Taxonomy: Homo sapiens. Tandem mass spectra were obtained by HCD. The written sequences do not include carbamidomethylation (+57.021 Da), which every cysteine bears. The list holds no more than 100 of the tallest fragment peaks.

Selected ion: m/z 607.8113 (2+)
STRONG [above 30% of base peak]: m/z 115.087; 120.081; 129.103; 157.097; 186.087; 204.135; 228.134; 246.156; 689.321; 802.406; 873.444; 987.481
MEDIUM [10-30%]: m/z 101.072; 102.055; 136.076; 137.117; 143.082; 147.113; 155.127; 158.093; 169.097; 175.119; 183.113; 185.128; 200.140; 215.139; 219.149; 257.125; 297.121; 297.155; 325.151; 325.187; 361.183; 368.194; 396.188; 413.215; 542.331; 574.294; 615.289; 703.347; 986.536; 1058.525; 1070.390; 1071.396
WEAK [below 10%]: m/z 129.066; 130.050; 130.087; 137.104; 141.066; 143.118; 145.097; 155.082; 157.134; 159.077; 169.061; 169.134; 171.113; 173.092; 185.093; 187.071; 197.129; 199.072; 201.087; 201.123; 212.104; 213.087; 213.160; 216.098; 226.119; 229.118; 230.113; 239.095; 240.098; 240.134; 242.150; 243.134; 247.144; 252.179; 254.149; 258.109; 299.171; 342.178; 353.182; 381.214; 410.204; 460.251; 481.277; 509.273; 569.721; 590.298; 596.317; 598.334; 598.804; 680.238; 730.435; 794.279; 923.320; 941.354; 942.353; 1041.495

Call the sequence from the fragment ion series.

The 2+ precursor ion, m/z 607.8113, has neutral mass 1213.608 Da.

y series read C-terminus first; origin at water plus a proton (19.018):
y1 175.119: +156.101 = R
y2 246.156: +71.037 = A
y3 361.183: +115.027 = D
y4 460.251: +99.068 = V
y5 574.294: +114.043 = N
y6 689.321: +115.027 = D
y7 802.406: +113.085 = L/I
y8 873.444: +71.038 = A
y9 987.481: +114.037 = N
y10 1058.525: +71.044 = A
Between the last y ion and the whole peptide (MH+): 156.09 = a gap (could be R, or G + V, in either order)

The b-ion series, read from the N-terminus, with a start of 1.007 (one proton):
b? 157.097: +156.090 = a gap (could be R, or G + V, in either order)
b? 228.134: +71.037 = A
b? 342.178: +114.044 = N
b? 413.215: +71.037 = A

Putting the steps together: (156.090 Da)ANALDNVDAR. This is not a full sequence. L is written for L/I.

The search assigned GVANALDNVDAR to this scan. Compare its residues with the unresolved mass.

GV weighs 156.090, for the gap of 156.090.
Whole peptide: calculated 1213.605 Da, measured 1213.608.

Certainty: high
Peak identities: 129.103 [a2], 143.118 [internal VA-28], 157.097 [b2], 157.134 [internal AL-28], 158.093 [y1-17], 159.077 [internal DA-28], 171.113 [internal VA], 175.119 [y1], 185.128 [internal AL], 186.087 [internal AN], 187.071 [internal DA], 200.140 [a3], 201.123 [internal LD-28], 228.134 [b3], 229.118 [internal LD], 246.156 [y2], 257.125 [internal ANA], 299.171 [internal NAL], 325.151 [b4-17], 342.178 [b4], 361.183 [y3], 396.188 [b5-17], 413.215 [b5], 460.251 [y4], 509.273 [b6-17], 574.294 [y5], 598.804 [precursor-18^2], 689.321 [y6], 802.406 [y7], 873.444 [y8], 987.481 [y9], 1041.495 [y10-17], 1058.525 [y10]